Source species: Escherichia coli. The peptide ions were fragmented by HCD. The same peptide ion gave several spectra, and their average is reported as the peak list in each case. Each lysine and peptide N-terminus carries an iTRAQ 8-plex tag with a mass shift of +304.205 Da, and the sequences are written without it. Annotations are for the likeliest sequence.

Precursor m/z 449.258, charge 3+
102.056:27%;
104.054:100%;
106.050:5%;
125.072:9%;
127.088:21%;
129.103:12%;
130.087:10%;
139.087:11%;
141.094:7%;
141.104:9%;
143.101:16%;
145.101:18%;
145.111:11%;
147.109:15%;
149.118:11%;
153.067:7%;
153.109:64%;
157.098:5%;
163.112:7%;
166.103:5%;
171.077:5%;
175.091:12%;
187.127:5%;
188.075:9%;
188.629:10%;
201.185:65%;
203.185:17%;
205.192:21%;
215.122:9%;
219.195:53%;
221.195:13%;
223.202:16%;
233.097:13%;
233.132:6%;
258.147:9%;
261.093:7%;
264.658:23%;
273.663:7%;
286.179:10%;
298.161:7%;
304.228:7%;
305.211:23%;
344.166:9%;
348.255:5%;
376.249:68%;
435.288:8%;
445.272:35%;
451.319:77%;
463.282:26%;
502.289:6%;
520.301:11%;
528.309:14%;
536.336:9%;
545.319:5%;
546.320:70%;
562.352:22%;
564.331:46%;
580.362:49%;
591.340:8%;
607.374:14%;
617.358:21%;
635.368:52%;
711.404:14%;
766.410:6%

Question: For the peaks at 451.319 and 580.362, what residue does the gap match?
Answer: The observed gap, 129.043, agrees with the residue mass of glutamate (E), 129.043.

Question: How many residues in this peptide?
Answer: Its length is 7 residues.

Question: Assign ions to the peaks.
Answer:
y1+ +K	451.32
y2+ +E	580.36
y3+ +M	711.40
b1+ +A	376.25
b2+ +S	463.28
b3+ +T	564.33
b4+ +A	635.37
b5+ +M	766.41
y2-H2O+	562.35
b2-H2O+	445.27
b3-H2O+	546.32
b4-H2O+	617.36
a1+	348.26
a2+	435.29
a3+	536.34
a4+	607.37
internal ME-CO	233.10
internal ME	261.09
Imm-E	102.06
Imm-M	104.05
tag ion	305.21

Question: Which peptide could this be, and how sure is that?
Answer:
1. ASTAMEK (confidence 0.99)